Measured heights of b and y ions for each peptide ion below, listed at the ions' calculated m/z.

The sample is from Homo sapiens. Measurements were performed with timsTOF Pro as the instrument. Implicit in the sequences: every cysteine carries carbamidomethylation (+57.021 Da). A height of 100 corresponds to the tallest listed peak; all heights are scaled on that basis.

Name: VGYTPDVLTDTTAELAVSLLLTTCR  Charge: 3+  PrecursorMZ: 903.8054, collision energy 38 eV
320.160 29 b3+
335.150 40 y2+
421.208 33 b4+
436.197 31 y3+
531.802 8 y9++
537.245 67 y4+
633.288 30 b6+
650.329 100 y5+
732.356 76 b7+
763.413 50 y6+
845.440 94 b8+
876.497 28 y7+
946.488 24 b9+
963.529 40 y8+
1061.515 8 b10+
1062.598 22 y9+
1133.635 18 y10+
1145.104 30 y21++
1162.563 28 b11+
1263.610 41 b12+
1446.798 4 y13+
1463.690 14 b14+

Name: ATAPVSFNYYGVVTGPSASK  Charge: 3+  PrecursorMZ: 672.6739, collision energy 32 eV
451.751 60 y10++
489.267 88 y5+
674.351 80 b7+
746.404 27 y8+
902.494 100 y10+
922.465 37 y18++
951.457 59 b9+
1114.520 45 b10+

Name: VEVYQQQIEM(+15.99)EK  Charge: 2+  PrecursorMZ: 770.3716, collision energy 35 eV
229.118 40 b2+
328.187 51 b3+
423.191 59 y3+
552.233 100 y4+
619.309 70 b5+
665.317 40 y5+
747.367 25 b6+
793.376 54 y6+
875.426 41 b7+
921.435 35 y7+
988.510 58 b8+
1049.493 44 y8+
1117.552 35 b9+
1212.557 17 y9+

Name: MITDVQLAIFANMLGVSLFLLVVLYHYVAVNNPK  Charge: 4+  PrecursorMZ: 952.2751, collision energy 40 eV
688.333 18 b6+
801.417 46 b7+
872.455 77 b8+
1001.580 100 y17++
1045.096 71 y18++
1123.141 9 y20++

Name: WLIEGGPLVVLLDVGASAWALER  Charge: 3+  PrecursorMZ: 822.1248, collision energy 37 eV
300.171 30 b2+
304.162 37 y2+
413.255 20 b3+
417.246 25 y3+
452.238 55 y8++
488.283 40 y4+
530.283 61 y10++
542.297 61 b4+
656.340 48 b6+
674.362 63 y5+
745.399 44 y6+
832.431 33 y7+
866.477 43 b8+
903.468 100 y8+
960.490 37 y9+
965.545 12 b9+
1059.558 37 y10+
1064.614 45 b10+
1174.585 32 y11+
1177.698 29 b11+
1287.669 16 y12+
1405.809 19 b13+

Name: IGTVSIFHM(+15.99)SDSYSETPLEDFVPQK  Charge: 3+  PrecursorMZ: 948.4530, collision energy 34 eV
372.224 55 y3+
536.787 62 y9++
587.311 44 y10++
695.348 55 y12++
727.835 75 b13++
733.388 30 y6+
771.351 100 b14++
835.872 51 b15++
886.396 47 b16++
975.515 69 y8+
1055.985 43 b19++
1063.473 69 y18++
1072.567 49 y9+
1173.615 13 y10+
1193.549 40 y20++
1236.567 50 b22++
1237.065 65 y21++

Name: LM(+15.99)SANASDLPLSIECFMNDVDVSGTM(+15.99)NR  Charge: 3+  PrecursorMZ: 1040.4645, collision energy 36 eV
436.197 29 y3+
533.239 62 b5+
537.245 60 y4+
594.266 88 y5+
604.276 99 b6+
677.790 87 y12++
681.298 52 y6+
751.324 85 y13++
780.367 74 y7+
806.335 30 b8+
831.339 77 y14++
895.394 45 y8+
895.861 100 y15++
919.419 43 b9+
994.462 61 y9+
995.919 96 y17++
1016.472 70 b10+
1052.461 43 y18++
1100.987 88 y19++
1129.556 61 b11+
1157.529 46 y20++
1216.588 55 b12+
1223.532 34 y11+
1329.672 19 b13+

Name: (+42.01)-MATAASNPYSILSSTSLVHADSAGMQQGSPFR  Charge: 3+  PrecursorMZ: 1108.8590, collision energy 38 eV
563.294 55 y5+
676.307 43 y13++
689.292 85 b7+
691.352 78 y6+
1165.542 30 y11+
1262.609 100 b12+

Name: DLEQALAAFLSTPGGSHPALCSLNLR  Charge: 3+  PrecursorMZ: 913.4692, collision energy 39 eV
557.257 71 b5+
670.341 25 b6+
739.880 80 y14++
741.378 62 b7+
833.920 80 y16++
890.462 100 y17++
959.483 60 b9+
963.996 36 y18++
1035.033 54 y20++
1091.576 57 y21++
1127.094 90 y22++
1180.625 9 y10+

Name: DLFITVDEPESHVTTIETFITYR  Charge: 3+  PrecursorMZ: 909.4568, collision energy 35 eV
338.182 63 y2+
376.187 56 b3+
439.230 53 y3+
489.271 53 b4+
572.306 62 y9++
590.318 58 b5+
689.387 53 b6+
699.382 36 y5+
800.430 42 y6+
842.907 80 b15++
897.457 63 y15++
899.449 53 b16++
929.473 45 y7+
1019.492 100 y17++
1119.550 61 y19++
1176.092 33 y20++
1249.626 56 y21++